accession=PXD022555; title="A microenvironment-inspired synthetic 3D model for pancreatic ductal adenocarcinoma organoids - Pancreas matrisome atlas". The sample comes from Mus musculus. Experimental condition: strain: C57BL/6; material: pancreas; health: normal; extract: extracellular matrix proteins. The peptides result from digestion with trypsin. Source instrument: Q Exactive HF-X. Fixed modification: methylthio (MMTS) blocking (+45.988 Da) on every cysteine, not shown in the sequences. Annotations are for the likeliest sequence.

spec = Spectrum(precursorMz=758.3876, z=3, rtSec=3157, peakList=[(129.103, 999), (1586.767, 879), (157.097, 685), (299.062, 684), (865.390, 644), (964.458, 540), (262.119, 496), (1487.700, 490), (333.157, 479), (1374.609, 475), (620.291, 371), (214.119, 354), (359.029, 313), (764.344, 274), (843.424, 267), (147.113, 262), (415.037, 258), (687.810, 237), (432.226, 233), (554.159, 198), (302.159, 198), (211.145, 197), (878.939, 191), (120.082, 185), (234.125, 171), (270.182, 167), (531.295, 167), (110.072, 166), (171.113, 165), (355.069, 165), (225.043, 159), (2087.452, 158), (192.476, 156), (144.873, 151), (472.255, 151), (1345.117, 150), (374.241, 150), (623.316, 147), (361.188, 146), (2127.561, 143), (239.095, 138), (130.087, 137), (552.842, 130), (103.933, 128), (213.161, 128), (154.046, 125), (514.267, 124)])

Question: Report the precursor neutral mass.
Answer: 2272.141 Da = 3 × (m/z − 1.00728).

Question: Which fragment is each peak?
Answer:
- y1, 147.113
- y4, 374.241
- y5^2, 262.119
- y6, 620.291
- y8, 764.344
- y9, 865.390
- y10, 964.458
- y14, 1374.609
- y14^2, 687.810
- y15, 1487.700
- y16, 1586.767
- y17^2, 843.424
- y18^2, 878.939
- b2, 157.097
- y1-NH3, 130.087
- a2, 129.103
- internal AV, 171.113
- internal VI, 213.161
- internal VN, 214.119
- internal AVV, 270.182
- internal NFA, 333.157
- internal VNF, 361.188
- internal VNFA, 432.226
- H immonium, 110.072
- F immonium, 120.082

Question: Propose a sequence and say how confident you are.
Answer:
1) GVVNFAVVITDGHVTGSPCGGIK - 99%

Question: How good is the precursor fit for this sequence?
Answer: The error is +2.9 ppm relative to the theoretical m/z of 758.3854.

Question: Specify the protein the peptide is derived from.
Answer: Collagen alpha-2(VI) chain (Col6a2, Q02788), residues 167 to 189.